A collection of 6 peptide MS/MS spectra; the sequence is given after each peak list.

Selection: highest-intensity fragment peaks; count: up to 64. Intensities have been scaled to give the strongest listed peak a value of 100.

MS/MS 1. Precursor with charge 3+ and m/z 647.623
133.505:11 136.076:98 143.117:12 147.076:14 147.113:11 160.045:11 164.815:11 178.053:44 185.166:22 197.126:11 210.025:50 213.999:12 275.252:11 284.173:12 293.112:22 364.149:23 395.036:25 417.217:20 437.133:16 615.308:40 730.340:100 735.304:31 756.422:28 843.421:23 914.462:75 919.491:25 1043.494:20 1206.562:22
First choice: SSM[Oxidation]DQVAYEALDTETHK
Est. probability: 99%
Modified residues: oxidation on M3
Explained intensity: 63%
Source protein: YceI-like domain-containing protein (SAMN05444388_101122, A0A1M5FVA0)
Peak identities:
| m/z | ion |
|---|---|
| 147.11 | y1 |
| 284.17 | y2 |
| 615.31 | y5 |
| 730.34 | y6 |
| 843.42 | y7 |
| 914.46 | y8 |
| 1043.49 | y9 |
| 1206.56 | y10 |
| 437.13 | b4 |
| 735.30 | b7 |
| 147.08 | a2 |
| 293.11 | internal YE |
| 364.15 | internal AYE |
| 136.08 | immonium Y |

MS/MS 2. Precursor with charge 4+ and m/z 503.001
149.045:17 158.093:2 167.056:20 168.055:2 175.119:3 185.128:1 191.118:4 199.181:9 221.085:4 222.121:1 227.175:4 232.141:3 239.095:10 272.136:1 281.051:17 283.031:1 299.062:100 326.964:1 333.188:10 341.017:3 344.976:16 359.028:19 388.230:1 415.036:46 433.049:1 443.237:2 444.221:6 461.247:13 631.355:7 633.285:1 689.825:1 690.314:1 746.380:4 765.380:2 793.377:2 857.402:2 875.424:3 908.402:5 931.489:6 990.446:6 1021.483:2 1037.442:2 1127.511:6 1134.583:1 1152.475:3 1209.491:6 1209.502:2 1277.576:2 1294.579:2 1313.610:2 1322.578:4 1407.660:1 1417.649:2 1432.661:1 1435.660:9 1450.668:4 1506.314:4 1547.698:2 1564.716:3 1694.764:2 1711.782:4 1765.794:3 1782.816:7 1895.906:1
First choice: ILAFNHSVHDEDGLQTGR
Est. probability: 99%
Modified residues: none
Explained intensity: 28%
Peak identities:
| m/z | ion |
|---|---|
| 175.12 | y1 |
| 232.14 | y2 |
| 333.19 | y3 |
| 461.25 | y4 |
| 631.36 | y6 |
| 746.38 | y7 |
| 875.42 | y8 |
| 990.45 | y9 |
| 1127.51 | y10 |
| 1313.61 | y12 |
| 1450.67 | y13 |
| 1564.72 | y14 |
| 1711.78 | y15 |
| 1782.82 | y16 |
| 1895.91 | y17 |
| 227.18 | b2 |
| 689.83 | b12++ |
| 1435.66 | b13 |
| 158.09 | y1-NH3 |
| 443.24 | y4-H2O |
| 444.22 | y4-NH3 |
| 222.12 | y4-H2O++ |
| 1432.66 | y13-H2O |
| 1547.70 | y14-NH3 |
| 1694.76 | y15-NH3 |
| 1765.79 | y16-NH3 |
| 1417.65 | b13-H2O |
| 199.18 | a2 |
| 1407.66 | a13 |

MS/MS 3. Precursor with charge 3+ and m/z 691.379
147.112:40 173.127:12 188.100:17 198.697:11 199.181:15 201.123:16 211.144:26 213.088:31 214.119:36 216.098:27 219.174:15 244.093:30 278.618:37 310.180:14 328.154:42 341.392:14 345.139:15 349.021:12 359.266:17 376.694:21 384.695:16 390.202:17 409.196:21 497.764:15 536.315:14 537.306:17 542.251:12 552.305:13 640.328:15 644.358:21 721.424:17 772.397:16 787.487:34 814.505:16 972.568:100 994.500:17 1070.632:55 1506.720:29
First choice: NTELSISNLQSADQVLLVK
Est. probability: 90%
Modified residues: none
Explained intensity: 27%
Peak identities:
| m/z | ion |
|---|---|
| 147.11 | y1 |
| 359.27 | y3 |
| 814.51 | y7 |
| 972.57 | y9 |
| 216.10 | b2 |
| 345.14 | b3 |
| 640.33 | b6-H2O |
| 188.10 | a2 |

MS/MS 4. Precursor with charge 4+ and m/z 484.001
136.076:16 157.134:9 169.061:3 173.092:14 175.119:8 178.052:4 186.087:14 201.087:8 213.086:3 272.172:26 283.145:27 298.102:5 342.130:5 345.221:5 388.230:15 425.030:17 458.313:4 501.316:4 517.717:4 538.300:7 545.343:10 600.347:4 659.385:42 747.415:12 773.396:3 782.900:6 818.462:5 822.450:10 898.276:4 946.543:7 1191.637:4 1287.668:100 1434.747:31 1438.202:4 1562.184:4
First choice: IAGQEFPDEKAFAKEPR
Est. probability: 99%
Modified residues: none
Explained intensity: 52%
Source protein: Uncharacterized lipoprotein YddW, UPF0748 family (SAMN05444388_102369, A0A1M5J3A6)
Peak identities:
| m/z | ion |
|---|---|
| 175.12 | y1 |
| 272.17 | y2 |
| 600.35 | y5 |
| 747.42 | y6 |
| 946.54 | y8 |
| 538.30 | y9++ |
| 1287.67 | y11 |
| 1434.75 | y12 |
| 773.40 | y13-H2O++ |
| 157.13 | a2 |
| 186.09 | internal GQ |
| 213.09 | internal PD |
| 342.13 | internal PDE |

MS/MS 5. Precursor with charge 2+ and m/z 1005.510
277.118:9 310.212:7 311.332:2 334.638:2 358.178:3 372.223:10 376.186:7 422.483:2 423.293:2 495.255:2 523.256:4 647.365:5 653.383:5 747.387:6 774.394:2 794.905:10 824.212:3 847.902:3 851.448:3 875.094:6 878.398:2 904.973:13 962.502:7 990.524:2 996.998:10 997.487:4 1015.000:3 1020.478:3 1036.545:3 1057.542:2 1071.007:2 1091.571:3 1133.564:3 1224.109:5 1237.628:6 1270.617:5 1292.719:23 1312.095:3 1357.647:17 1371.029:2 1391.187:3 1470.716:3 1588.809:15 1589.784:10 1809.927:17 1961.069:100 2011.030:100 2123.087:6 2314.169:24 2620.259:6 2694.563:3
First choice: NSPLQISHLTGDFYVYR
Est. probability: 90%
Modified residues: none
Explained intensity: 14%
Peak identities:
| m/z | ion |
|---|---|
| 747.39 | y5 |
| 1020.48 | y8 |
| 1133.56 | y9 |
| 1270.62 | y10 |
| 1357.65 | y11 |
| 1470.72 | y12 |
| 904.97 | y15++ |
| 990.52 | b9 |
| 1091.57 | b10 |
| 523.26 | b5-NH3 |
| 997.00 | precursor-NH3++ |

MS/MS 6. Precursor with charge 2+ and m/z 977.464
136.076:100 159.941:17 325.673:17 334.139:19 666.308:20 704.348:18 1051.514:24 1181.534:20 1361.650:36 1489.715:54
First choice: TSYLGAYFTNGLFQDEK
Est. probability: 90%
Modified residues: none
Explained intensity: 84%
Peak identities:
| m/z | ion |
|---|---|
| 666.31 | y5 |
| 1051.51 | y9 |
| 1361.65 | y11 |
| 1489.72 | y13 |
| 1181.53 | y10-NH3 |
| 334.14 | b3-H2O |
| 136.08 | immonium Y |

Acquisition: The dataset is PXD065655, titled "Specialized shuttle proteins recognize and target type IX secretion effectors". Species: Flavobacterium johnsoniae. Proteolysis: trypsin. Mass spectrometer used: Q Exactive Plus. These are deconvoluted peaks, so an ion of higher charge, the precursor included, can appear at its 1+ m/z.